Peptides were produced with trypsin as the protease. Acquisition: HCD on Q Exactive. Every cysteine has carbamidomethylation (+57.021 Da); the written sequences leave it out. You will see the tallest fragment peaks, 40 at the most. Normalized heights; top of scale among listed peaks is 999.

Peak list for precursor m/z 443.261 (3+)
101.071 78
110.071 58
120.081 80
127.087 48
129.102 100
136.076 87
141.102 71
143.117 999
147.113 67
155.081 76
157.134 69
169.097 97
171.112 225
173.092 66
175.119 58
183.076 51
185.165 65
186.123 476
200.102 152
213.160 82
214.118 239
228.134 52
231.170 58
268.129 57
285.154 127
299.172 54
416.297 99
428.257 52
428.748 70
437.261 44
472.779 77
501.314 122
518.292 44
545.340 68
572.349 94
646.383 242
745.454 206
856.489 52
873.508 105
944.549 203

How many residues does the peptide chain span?
Its length is 12 residues.

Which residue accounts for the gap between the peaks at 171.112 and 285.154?
Observed 114.042, residue mass 114.043, matched to asparagine (N).

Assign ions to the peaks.
101.071 is imm. Q; 129.102 is y1-H2O; 143.117 is a2; 147.113 is y1; 171.112 is b2; 186.123 is int(NV-CO); 200.102 is int(AQ); 214.118 is int(NV); 228.134 is int(LN); 268.129 is b3-NH3; 285.154 is b3; 299.172 is int(VAQ); 416.297 is y3; 428.257 is y7-H2O++; 428.748 is y7-NH3++; 437.261 is y7++; 472.779 is y8++; 545.340 is y4; 646.383 is y5; 745.454 is y6; 856.489 is y7-NH3; 873.508 is y7; 944.549 is y8

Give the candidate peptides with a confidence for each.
{"GLNVAQVTELRK": "near certain, 99%"}

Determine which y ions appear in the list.
y1, y3, y4, y5, y6, y7 and y8.

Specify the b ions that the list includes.
b2 and b3.

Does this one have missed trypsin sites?
The missed-cleavage count is 1, with no cut after R11.

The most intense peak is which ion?
The ion a2 accounts for m/z 143.117: the first 2 residues (GL), charge 1+, minus CO.